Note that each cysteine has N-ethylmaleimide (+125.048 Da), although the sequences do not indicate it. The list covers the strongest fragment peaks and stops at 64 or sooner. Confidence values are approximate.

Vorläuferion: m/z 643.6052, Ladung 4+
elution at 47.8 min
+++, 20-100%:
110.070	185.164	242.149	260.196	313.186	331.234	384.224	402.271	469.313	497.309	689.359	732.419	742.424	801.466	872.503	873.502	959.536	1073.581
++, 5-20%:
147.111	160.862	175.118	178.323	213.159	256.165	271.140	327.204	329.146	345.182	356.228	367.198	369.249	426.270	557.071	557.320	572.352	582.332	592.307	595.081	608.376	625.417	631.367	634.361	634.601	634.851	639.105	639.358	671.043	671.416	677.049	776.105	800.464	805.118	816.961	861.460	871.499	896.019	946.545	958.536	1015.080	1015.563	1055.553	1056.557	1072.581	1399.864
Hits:
1) GTSTPVHTATTRPLVLLHPSTQTR: 0.90
Chemical formula: C111H187N35O35 | Theoretical neutral mass: 2570.3929 Da | Intensity explained: 29% | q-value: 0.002 | Cleavage: one end was not made by the enzyme
Annotation:
* 175.118 = y1
* 592.307 = y5
* 689.359 = y6
* 345.182 = y6^2+
* 896.019 = y16^2+
* 946.545 = y17^2+
* 631.367 = y17^3+
* 1015.080 = y18^2+
* 677.049 = y18^3+
* 742.424 = y20^3+
* 776.105 = y21^3+
* 582.332 = y21^4+
* 805.118 = y22^3+
* 816.961 = b16^2+
* 873.502 = b17^2+
* 801.466 = y14-NH3^2+
* 329.146 = b4-H2O
* 639.105 = precursor-H2O^4+
* 639.358 = precursor-NH3^4+
* 110.070 = immonium H

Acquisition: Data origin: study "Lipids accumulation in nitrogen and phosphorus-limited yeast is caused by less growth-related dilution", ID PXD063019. Organisms in this study: Yarrowia lipolytica and Rhodotorula toruloides. Recorded for this sample: strain: IFO0880; material: cells; method: label-free data-dependent acquisition, Orbitrap Fusion Lumos. The peptides result from digestion with trypsin. Peptides were fragmented with HCD.